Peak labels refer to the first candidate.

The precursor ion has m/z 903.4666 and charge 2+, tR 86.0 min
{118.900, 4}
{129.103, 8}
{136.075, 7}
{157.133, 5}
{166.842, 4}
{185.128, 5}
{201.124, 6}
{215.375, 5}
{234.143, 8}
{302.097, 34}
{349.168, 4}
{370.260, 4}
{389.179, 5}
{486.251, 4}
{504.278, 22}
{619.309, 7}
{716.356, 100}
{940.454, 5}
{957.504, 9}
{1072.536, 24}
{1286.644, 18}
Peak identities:
504.278: y4
619.309: y5 +N(deam)
716.356: y6 +P
957.504: y8 +QI
1072.536: y9 +D
1286.644: y11 +TL
201.124: b2 +LS
136.075: imm. Y
Sequence: LSVGYTLDQIPN(deam)DITR
Probability correct: 0.90
PTMs: deamidation on N12 | Error: -1.1 ppm | Matched intensity: 67% | Measured neutral mass: 1804.919 Da | Residues the ladder does not order: L1-S2, V3-Y5, T6-L7, Q9-I10, D13-R16

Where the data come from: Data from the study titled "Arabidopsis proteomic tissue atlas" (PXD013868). Sample species: Arabidopsis thaliana. Sample details: strain: Columbia-0; genotype: wild type. Protein digestion was performed with trypsin. Fragmentation: HCD; instrument: Q Exactive HF.